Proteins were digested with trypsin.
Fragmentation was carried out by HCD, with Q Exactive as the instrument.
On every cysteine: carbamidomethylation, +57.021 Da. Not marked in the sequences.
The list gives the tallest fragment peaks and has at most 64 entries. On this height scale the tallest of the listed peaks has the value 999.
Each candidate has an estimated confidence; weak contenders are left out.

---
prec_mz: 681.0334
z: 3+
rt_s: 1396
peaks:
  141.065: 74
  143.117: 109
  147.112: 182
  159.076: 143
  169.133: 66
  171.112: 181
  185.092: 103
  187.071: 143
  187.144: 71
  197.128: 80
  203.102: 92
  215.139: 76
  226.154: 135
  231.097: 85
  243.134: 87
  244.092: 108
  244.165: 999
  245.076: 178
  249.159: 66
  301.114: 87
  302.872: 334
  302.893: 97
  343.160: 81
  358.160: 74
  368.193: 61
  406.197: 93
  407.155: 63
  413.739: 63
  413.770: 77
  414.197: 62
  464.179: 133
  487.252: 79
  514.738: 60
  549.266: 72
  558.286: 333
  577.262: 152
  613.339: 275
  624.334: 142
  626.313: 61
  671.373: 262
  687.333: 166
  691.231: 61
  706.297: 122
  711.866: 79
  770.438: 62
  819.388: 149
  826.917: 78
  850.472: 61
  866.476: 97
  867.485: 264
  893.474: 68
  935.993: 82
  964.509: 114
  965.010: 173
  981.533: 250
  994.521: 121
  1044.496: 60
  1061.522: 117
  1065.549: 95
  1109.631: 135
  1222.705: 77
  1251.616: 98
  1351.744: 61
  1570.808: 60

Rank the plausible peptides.
1) IGGGEYIELKNPVIAQDPK, probability 0.99

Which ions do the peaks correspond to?
143.117 a(2)+; 147.112 y(1)+; 159.076 int(GE-CO); 169.133 int(PV-CO); 171.112 b(2)+; 187.071 int(GE); 197.128 int(PV); 215.139 int(IE-CO); 226.154 y(2)-H2O+; 243.134 int(IE); 244.092 int(QD); 244.165 y(2)+; 301.114 int(GGGE); 406.197 int(EYI); 407.155 int(GGEY); 414.197 b(5)+; 487.252 y(4)+; 549.266 a(6)+; 558.286 y(5)+; 577.262 b(6)+; 624.334 y(17)+++; 671.373 y(6)+; 770.438 y(7)+; 819.388 b(8)+; 850.472 y(8)-NH3+; 867.485 y(8)+; 935.993 y(17)++; 964.509 y(18)++; 965.010 y(18)++ isotope; 981.533 y(9)+; 1109.631 y(10)+; 1222.705 y(11)+; 1351.744 y(12)+